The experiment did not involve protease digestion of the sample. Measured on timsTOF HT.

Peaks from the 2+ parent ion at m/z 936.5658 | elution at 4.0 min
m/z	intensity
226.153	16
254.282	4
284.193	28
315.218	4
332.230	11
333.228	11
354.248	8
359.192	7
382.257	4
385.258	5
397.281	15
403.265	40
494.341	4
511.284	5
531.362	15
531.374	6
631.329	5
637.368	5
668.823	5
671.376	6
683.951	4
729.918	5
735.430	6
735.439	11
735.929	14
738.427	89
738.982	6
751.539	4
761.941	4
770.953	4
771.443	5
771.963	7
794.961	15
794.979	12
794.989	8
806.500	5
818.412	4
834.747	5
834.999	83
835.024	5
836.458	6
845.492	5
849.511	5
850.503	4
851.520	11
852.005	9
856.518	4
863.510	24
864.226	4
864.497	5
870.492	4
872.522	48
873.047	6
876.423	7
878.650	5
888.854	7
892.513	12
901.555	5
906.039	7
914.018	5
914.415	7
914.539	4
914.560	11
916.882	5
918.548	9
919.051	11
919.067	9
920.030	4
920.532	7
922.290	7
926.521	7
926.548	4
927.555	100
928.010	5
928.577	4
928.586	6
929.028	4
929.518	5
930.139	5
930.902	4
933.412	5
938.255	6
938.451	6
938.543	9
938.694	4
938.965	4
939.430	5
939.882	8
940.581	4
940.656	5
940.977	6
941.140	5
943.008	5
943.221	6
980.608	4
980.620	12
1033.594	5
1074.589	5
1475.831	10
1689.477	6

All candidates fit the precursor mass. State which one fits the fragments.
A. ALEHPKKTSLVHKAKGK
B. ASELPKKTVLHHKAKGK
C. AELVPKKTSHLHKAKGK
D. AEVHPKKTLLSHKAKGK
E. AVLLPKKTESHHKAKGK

AVLLPKKTESHHKAKGK (E). b and y ions matched to peaks: 8 for A, 9 for B, 9 for C, 8 for D and 18 for E.

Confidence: 0.99
Identified fragments: b3 284.193; y3 332.230; int. PKK 354.248; int. KTE 359.192; y4-H2O 385.258; b4 397.281; y4 403.265; b5 494.341; y9^2+ 511.284; y5 531.362; b12^2+ 671.376; y13-NH3^2+ 729.918; b13^2+ 735.430; y13^2+ 738.427; b14-H2O^2+ 761.941; b14^2+ 770.953; y14^2+ 794.961; b15^2+ 834.999; y15^2+ 851.520; b16^2+ 863.510; y8 892.513; prec-H2O^2+ 927.555; b9 980.620; y13 1475.831